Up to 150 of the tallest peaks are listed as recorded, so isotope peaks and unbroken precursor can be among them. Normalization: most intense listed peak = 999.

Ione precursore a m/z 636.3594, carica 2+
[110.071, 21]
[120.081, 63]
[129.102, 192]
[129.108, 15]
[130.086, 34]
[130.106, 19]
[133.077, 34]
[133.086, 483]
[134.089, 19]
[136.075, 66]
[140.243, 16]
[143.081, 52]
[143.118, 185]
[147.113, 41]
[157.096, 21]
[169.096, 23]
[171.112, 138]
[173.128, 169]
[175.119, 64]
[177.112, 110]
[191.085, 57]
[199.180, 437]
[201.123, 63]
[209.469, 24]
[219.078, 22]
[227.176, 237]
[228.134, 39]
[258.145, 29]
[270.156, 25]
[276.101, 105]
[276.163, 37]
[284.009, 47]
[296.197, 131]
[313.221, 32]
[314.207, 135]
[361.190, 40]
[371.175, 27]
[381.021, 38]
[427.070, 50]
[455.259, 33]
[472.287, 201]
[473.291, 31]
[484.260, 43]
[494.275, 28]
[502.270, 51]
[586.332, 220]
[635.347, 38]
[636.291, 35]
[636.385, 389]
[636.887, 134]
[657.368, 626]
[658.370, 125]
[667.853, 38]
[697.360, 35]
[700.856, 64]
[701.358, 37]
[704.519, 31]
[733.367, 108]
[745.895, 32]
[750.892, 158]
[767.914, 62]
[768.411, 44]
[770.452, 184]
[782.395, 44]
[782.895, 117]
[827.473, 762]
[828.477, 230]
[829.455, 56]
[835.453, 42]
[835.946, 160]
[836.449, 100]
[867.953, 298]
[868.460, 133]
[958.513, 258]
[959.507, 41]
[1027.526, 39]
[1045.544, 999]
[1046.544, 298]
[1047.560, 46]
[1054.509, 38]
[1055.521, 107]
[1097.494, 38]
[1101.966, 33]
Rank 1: LLSMGIANPVTR 99%
Mods: none
Elemental formula: C55H98N16O16S
Error: -2.0 ppm
Matched intensity: 59%
Order not shown by the fragments: P9-V10
Peak annotations: internal GI-28 at 143.118; internal GI at 171.112; internal LS-28 at 173.128; y(1) at 175.119; internal SM-28 at 191.085; a(2) at 199.180; internal LS at 201.123; internal SM at 219.078; b(2) at 227.176; internal SMG at 276.101; y(2) at 276.163; b(3)-18 at 296.197; b(3) at 314.207; y(4)-17 at 455.259; y(4) at 472.287; y(4) M+1 at 473.291; b(5)-18 at 484.260; b(5) at 502.270; y(5) at 586.332; y(6) at 657.368; y(6) M+1 at 658.370; y(7) at 770.452; y(8) at 827.473; y(8) M+1 at 828.477; y(9) at 958.513; y(10)-18 at 1027.526; y(10) at 1045.544; y(10) M+1 at 1046.544

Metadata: Organism(s): Homo sapiens. Fragmented by HCD.